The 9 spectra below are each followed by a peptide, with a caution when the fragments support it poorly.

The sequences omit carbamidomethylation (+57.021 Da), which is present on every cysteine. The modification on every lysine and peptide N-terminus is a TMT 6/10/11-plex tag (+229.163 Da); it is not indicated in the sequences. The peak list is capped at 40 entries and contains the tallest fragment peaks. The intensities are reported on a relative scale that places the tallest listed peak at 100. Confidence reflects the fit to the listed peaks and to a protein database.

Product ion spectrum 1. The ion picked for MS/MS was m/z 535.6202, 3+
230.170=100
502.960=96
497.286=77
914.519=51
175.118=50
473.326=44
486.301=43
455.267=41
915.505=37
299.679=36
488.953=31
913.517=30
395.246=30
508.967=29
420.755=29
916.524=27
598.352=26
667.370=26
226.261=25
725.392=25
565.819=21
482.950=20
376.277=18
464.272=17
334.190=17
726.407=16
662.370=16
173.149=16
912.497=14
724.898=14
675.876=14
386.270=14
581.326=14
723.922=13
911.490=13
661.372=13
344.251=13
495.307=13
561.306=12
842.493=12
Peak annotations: none
Candidates: none found

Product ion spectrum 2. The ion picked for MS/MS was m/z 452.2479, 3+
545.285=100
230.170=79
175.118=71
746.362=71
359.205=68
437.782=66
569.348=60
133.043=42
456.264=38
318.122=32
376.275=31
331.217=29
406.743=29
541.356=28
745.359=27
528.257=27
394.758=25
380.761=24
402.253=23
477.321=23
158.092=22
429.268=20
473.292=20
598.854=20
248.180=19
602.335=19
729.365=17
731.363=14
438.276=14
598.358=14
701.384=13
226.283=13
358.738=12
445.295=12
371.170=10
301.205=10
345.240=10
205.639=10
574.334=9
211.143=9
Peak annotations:
y1 +K 376.275
y2 +T 477.321
b1 +A 301.205
b2 +T 402.253
b3 +A 473.292
b4 +E 602.335
b5 +E 731.363
a3 445.295
a4 574.334
whole tag 230.170
Candidates:
1) ATAEEM(ox)TK (0.90)
Precursor mass error: +0.2 ppm
Order not shown by the fragments: none

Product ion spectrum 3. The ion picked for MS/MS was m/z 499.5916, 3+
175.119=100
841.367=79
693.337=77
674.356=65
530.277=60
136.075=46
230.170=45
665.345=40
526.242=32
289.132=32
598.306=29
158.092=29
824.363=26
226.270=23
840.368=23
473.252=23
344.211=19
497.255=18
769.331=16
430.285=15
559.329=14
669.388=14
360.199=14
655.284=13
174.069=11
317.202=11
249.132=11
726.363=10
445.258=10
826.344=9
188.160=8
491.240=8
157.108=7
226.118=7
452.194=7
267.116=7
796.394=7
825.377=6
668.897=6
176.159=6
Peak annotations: none
Candidates: not identified

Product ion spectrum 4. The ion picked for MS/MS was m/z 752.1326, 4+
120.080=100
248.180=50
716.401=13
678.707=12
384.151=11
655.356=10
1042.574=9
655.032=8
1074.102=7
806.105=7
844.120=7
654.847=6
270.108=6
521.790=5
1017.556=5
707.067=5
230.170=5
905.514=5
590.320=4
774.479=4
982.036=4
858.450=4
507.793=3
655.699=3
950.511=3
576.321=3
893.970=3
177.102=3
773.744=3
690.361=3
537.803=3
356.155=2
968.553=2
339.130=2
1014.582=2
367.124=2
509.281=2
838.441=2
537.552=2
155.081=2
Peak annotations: none
Candidates: no reliable match

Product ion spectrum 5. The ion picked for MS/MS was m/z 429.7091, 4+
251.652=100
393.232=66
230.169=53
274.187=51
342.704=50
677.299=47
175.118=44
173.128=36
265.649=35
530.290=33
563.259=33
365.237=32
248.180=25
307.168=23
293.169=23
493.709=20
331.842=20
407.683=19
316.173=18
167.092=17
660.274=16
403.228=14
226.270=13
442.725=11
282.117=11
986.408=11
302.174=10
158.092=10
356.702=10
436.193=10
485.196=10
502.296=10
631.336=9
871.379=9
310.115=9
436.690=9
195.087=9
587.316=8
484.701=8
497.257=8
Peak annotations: none
Candidates: unassigned

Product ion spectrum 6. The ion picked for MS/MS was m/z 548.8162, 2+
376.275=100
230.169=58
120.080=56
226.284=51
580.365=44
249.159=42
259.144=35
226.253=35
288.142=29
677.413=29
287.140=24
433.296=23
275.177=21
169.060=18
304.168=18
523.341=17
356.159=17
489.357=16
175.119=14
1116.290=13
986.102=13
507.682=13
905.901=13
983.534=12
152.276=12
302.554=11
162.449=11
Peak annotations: none
Candidates: unknown

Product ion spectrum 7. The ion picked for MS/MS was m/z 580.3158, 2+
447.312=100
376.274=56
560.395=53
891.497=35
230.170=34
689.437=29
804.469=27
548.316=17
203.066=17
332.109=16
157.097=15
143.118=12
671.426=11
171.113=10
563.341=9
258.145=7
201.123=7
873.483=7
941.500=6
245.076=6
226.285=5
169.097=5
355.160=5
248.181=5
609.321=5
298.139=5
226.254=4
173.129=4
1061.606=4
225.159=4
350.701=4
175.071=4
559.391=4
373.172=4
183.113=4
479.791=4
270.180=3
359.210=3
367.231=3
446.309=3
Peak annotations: none
Candidates: no reliable match

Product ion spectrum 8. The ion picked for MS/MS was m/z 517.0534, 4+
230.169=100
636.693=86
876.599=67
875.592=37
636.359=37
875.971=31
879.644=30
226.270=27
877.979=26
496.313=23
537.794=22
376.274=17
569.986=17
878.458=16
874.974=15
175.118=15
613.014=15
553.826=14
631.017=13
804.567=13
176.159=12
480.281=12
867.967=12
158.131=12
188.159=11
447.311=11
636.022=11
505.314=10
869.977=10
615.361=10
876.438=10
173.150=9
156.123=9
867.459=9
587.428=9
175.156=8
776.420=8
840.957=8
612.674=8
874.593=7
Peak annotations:
y1 +K 376.274
y2 +E 505.314
y4++ +KE 496.313
y5++ +D 553.826
b4++ 480.281
b5++ +D 537.794
whole tag 230.169
Candidates:
1) QEKDDKEEK (0.90)
Precursor mass error: -1.4 ppm
Order not shown by the fragments: Q1-D4, K6-E7

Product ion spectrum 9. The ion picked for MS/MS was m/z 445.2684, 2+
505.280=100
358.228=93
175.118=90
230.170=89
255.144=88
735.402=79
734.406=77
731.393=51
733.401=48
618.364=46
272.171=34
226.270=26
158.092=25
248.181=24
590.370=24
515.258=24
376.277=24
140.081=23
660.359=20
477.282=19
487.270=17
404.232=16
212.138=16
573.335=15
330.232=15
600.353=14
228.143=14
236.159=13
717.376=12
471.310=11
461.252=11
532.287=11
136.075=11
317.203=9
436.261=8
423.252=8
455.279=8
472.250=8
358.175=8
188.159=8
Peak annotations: none
Candidates: not identified

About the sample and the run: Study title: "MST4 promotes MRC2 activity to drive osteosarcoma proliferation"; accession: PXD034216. In terms of species, the sample is from Homo sapiens. The protein sample was treated with trypsin for digestion. Mass spectrometer: Orbitrap Fusion. Fragmentation method: HCD.